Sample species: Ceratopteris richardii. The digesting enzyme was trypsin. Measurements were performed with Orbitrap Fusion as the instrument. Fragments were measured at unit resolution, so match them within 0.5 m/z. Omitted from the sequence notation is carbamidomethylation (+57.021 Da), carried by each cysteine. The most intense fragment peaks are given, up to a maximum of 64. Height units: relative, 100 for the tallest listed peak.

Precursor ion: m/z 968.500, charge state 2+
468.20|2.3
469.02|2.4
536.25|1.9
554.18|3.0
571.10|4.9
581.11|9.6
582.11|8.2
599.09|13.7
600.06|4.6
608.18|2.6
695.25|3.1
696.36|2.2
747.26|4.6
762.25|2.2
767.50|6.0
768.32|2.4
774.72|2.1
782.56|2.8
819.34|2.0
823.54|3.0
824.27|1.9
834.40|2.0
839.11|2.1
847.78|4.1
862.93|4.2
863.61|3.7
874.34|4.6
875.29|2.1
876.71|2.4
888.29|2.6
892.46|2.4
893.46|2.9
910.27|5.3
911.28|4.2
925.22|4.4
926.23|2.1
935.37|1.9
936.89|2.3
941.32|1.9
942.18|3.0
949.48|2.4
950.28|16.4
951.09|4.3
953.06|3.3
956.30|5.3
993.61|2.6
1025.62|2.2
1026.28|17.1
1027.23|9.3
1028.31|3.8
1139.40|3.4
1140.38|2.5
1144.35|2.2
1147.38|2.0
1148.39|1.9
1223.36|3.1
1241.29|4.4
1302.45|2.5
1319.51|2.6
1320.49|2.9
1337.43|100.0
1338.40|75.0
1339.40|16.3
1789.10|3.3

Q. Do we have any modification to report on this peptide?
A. Negative.

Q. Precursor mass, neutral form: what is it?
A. 1934.985 Da, calculated as (m/z − 1.00728) × 2.

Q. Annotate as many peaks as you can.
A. b4-NH3+ (469.02) | a5+ (571.10) | b5-H2O+ (581.11) | b5+ (599.09) | b5+ M+1 (600.06) | y5+ (608.18) | y6+ (695.25) | y7+ (824.27) | b8+ (910.27) | y8+ (925.22) | y8+ M+1 (926.23) | y9+ (1026.28) | y9+ M+1 (1027.23) | y10+ (1139.40) | y10+ M+1 (1140.38) | b11+ (1241.29) | y12-H2O+ (1319.51) | y12-NH3+ (1320.49) | y12+ (1337.43) | y12+ M+1 (1338.40)

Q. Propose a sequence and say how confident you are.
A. ELENIPTITTESGLQYK
Assignment confidence: firm, 99%

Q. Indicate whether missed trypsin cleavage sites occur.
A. No.

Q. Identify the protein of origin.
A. peptidylprolyl isomerase (KP509_01G075800, A0A8T2VMJ8), residues 99 to 115.

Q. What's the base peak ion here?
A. mz=1337.43; ion=y12+; description=the last 12 residues (PTITTESGLQYK), charge 1+

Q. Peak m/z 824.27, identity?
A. Assignment for m/z 824.27: y7+, i.e. the last 7 residues (ESGLQYK), charge 1+.